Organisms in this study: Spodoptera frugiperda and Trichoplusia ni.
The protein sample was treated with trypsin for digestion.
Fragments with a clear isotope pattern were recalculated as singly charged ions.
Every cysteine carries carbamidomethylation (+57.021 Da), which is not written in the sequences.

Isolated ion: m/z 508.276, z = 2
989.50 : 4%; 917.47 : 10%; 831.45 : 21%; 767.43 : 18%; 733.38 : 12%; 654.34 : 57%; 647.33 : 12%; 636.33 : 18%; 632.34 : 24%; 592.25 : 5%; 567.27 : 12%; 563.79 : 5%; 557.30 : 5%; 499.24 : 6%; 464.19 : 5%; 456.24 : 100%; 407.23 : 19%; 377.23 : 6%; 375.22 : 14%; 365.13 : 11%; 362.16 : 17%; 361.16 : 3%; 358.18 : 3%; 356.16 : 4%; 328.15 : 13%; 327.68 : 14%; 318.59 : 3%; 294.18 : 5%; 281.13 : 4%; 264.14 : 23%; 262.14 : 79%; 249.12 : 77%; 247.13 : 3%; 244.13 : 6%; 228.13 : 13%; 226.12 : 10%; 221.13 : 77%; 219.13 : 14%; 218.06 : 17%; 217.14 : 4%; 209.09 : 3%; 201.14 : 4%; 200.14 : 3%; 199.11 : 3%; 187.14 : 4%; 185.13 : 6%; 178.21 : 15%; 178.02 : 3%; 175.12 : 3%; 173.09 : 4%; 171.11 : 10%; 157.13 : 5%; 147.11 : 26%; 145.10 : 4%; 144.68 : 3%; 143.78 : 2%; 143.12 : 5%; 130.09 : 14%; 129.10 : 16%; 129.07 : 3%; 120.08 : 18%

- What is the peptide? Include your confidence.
  TFIPTPPDK (secure, 99%)

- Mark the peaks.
  immonium F 120.08, y1-H2O 129.10, y1-NH3 130.09, y1 147.11, int. PT-CO 171.11, int. PT 199.11, a2 221.13, y2-H2O 244.13, b2 249.12, y2 262.14, y6^2 327.68, y4 456.24, y5 557.30, y6-H2O 636.33, y6 654.34, y7 767.43

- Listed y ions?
  y1, y2, y4, y5, y6 and y7.